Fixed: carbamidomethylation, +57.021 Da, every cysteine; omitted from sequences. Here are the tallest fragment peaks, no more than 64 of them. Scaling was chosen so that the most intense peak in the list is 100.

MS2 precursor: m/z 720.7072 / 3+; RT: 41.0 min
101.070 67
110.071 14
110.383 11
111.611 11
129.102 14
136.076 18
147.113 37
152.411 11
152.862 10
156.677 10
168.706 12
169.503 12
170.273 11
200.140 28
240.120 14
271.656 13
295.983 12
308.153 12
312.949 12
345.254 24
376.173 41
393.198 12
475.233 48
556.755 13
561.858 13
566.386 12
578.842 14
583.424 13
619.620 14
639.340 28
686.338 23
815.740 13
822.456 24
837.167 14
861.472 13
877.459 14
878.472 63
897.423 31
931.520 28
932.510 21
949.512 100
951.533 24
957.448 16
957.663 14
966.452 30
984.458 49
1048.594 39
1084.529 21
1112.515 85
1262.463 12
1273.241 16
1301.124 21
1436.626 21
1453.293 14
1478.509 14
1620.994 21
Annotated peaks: y1 at 147.113, y3 at 345.254, y8 at 878.472, y9 at 949.512, y10 at 1048.594, b3 at 393.198, b5 at 639.340, b7 at 897.423, b8 at 984.458, b9 at 1112.515, b9++ at 556.755, y1-H2O at 129.102, y9-H2O at 931.520, b3-NH3 at 376.173, b4-NH3 at 475.233, b8-H2O at 966.452, imm. Q at 101.070, imm. H at 110.071
Candidate peptides:
  (ac)-RGHVFEESQVAGTPMFVVK - 0.99
Modified residues: acetylation on the N-terminus
Calculated mass: 2159.0834 Da
Observed mass: 2159.100 Da
Stretches of unproven order: R1-H3, V4-F5, G12-F16

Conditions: Organism of origin: Homo sapiens. Digestion of the proteins employed trypsin. Fragmentation technique: HCD.